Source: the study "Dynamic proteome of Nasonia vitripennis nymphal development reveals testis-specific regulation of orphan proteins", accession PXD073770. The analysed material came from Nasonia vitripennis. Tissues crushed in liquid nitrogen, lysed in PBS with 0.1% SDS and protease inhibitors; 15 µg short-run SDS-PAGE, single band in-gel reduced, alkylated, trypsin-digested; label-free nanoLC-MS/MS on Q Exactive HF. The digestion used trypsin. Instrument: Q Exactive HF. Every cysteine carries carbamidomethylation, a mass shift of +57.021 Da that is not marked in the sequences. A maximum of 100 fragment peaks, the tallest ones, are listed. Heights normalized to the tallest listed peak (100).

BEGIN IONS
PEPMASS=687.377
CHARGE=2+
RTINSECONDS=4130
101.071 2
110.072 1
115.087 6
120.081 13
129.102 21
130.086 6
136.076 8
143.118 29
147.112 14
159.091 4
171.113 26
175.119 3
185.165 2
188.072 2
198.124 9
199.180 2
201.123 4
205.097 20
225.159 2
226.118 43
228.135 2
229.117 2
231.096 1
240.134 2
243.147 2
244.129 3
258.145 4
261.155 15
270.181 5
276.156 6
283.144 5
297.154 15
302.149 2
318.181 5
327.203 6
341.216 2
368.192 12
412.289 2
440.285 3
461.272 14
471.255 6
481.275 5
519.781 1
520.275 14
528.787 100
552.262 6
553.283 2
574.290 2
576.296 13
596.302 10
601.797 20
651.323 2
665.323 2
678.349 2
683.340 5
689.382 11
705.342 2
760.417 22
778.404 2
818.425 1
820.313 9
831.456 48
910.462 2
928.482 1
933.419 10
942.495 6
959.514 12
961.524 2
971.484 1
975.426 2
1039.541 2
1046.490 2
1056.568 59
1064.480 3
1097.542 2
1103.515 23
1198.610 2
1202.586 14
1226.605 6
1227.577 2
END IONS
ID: FGIPQAAIDSINK
Match confidence: 0.99
Alternative assignments: nothing close
Modifications: none | Formula: C62H100N16O19 | Matched intensity: 75% | Bonds covered: 10 of 12 | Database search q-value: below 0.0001 | Source protein: Isocitrate dehydrogenase [NAD] subunit, mitochondrial (100115212, A0A7M7Q8T7) | Protein positions: 87-99 | Species: Nasonia vitripennis
Explained peaks: 101.071 -> imm(Q) | 120.081 -> imm(F) | 129.102 -> y1-H2O | 130.086 -> y1-NH3 | 143.118 -> int GI-CO | 147.112 -> y1 | 171.113 -> int GI | 198.124 -> int PQ-CO | 201.123 -> int SI | 205.097 -> b2 | 226.118 -> int PQ | 228.135 -> int IN | 229.117 -> int ID | 243.147 -> y2-H2O | 244.129 -> y2-NH3 | 261.155 -> y2 | 297.154 -> int PQA | 318.181 -> b3 | 368.192 -> int PQAA | 461.272 -> y4 | 471.255 -> y9-H2O²⁺ | 481.275 -> int PQAAI | 519.781 -> y10-H2O²⁺ | 520.275 -> y10-NH3²⁺ | 528.787 -> y10²⁺ | 576.296 -> y5 | 596.302 -> int PQAAID | 689.382 -> y6 | 760.417 -> y7 | 831.456 -> y8 | 942.495 -> y9-NH3 | 959.514 -> y9 | 1039.541 -> y10-NH3 | 1056.568 -> y10